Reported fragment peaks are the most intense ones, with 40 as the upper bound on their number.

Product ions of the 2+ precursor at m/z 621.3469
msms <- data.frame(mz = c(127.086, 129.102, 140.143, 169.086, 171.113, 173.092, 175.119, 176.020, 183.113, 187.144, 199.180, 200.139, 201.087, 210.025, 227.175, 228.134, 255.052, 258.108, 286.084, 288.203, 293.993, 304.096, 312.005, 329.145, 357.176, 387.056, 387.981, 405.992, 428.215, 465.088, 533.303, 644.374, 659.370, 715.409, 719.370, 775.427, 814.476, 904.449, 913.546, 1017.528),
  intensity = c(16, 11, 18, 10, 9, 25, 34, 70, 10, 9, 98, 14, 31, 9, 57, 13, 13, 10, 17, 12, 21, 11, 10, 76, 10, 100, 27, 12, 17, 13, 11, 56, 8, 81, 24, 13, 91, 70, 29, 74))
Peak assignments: y1 = 175.119, y6 = 644.374, y7 = 715.409, y8 = 814.476, y9 = 913.546, b2 = 201.087, b3 = 329.145, b4 = 428.215, a2 = 173.092, VAG internal = 228.134, EQV internal = 357.176
Shortlist:
  AEQVVAGVELAR: 99%
Modified residues: none
Molecular formula: C53H92N16O18
Precursor error: +1.4 ppm
Neutral mass: 1240.679 Da

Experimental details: The origin of the sample is Synechococcus elongatus PCC 7942 = FACHB-805. Recorded for this sample: strain: PCC 7942; material: cells; genotype: sucrose export strain (CscB-SPS); extract: streptavidin-enriched biotinylated proteins; comparison: ManS-APEX2 bait versus parent strain without fusion. Cleavage enzyme: trypsin. Instrument used: Q Exactive. Processing: isotope clusters collapsed and converted to charge 1; other peaks left as measured.